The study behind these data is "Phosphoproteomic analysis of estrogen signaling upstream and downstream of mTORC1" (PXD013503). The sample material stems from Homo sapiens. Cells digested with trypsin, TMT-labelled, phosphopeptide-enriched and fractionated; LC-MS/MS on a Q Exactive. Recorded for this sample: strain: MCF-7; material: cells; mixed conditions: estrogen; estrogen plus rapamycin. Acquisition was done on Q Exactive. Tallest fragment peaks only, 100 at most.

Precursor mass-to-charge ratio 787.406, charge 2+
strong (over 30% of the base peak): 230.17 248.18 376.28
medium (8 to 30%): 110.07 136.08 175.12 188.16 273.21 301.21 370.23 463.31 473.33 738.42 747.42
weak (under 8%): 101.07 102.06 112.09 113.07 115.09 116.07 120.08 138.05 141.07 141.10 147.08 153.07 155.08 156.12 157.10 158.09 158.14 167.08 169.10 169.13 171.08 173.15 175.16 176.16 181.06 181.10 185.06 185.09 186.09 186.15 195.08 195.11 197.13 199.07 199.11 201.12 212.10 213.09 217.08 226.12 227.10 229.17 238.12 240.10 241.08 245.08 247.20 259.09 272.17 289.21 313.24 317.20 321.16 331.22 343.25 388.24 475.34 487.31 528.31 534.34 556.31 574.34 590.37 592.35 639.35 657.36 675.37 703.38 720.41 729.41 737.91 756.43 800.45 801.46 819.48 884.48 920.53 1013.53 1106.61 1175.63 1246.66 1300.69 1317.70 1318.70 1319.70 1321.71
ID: (tmt)-AS(ph)WTVQESK(tmt) [0.98]
Mods: a TMT 6/10/11-plex tag on the N-terminus, phosphorylation on S2 and a TMT 6/10/11-plex tag on K9; Matched intensity: 49%; Bonds covered: 8 of 8; Taxon: Homo sapiens
Ion assignments:
m/z 101.07: immonium Q
m/z 102.06: immonium E
m/z 230.17: tag ion
m/z 273.21: a1
m/z 301.21: b1
m/z 370.23: b2-H3PO4
m/z 376.28: y1
m/z 463.31: y2
m/z 556.31: b3-H3PO4
m/z 574.34: y3-H2O
m/z 592.35: y3
m/z 657.36: b4-H3PO4
m/z 703.38: y4-NH3
m/z 720.41: y4
m/z 738.42: precursor-H3PO4^2
m/z 756.43: b5-H3PO4
m/z 801.46: y5-H2O
m/z 819.48: y5
m/z 884.48: b6-H3PO4
m/z 920.53: y6
m/z 1013.53: b7-H3PO4
m/z 1106.61: y7
m/z 1175.63: y8-H3PO4